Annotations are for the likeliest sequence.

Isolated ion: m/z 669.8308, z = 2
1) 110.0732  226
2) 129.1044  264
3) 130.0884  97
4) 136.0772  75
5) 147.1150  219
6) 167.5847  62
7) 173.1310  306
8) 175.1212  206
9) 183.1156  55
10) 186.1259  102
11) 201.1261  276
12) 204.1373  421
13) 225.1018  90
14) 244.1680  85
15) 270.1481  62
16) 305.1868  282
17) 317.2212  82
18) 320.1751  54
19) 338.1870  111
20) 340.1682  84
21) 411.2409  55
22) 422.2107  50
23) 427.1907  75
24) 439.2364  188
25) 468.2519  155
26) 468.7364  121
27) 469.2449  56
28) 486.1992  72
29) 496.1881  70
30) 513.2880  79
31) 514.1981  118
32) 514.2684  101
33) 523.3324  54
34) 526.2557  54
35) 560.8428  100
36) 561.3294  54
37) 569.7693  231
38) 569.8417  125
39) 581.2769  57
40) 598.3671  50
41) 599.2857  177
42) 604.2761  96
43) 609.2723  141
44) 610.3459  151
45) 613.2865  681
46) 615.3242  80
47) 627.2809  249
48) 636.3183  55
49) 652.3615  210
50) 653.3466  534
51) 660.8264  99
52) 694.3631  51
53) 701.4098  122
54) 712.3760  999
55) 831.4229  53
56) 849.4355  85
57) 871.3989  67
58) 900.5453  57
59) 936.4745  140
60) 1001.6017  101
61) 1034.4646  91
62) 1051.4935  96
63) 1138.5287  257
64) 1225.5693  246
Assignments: y1 147.1150, y2 204.1373, y3 305.1868, y4 468.2519, y5 615.3242, y6 712.3760, y7 849.4355, y8 936.4745, y8++ 468.7364, y9 1051.4935, y9++ 526.2557, y10 1138.5287, y10++ 569.7693, y11 1225.5693, y11++ 613.2865, b2 201.1261, b6 627.2809, b8 871.3989, b9 1034.4646, y1-H2O 129.1044, y1-NH3 130.0884, y2-H2O 186.1259, y6-H2O 694.3631, y7-H2O 831.4229, y11-H2O++ 604.2761, b2-H2O 183.1156, b3-H2O 270.1481, b6-H2O 609.2723, a2 173.1310, a6 599.2857, parent-H2O++ 660.8264, internal SH 225.1018, imm(H) 110.0732, imm(Y) 136.0772
Match: ISSDSHPFYTGK 0.99
Modified residues: none
Formula: C60H87N15O20
Monoisotopic mass: 1337.6252 Da
Share of listed intensity explained: 67%
Bond coverage: 11 of 11
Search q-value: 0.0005
Protein match: Large ribosomal subunit protein bL31B (rpmE2, A0A1D2LJ72)
Location: 50-61
Precursor neutral mass: 1337.647 Da

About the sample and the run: Recorded for this sample: material: bacterial cells; medium: meat simulation medium; time: exponential growth phase. Digestion enzyme: trypsin. Setup: Q Exactive HF-X, HCD.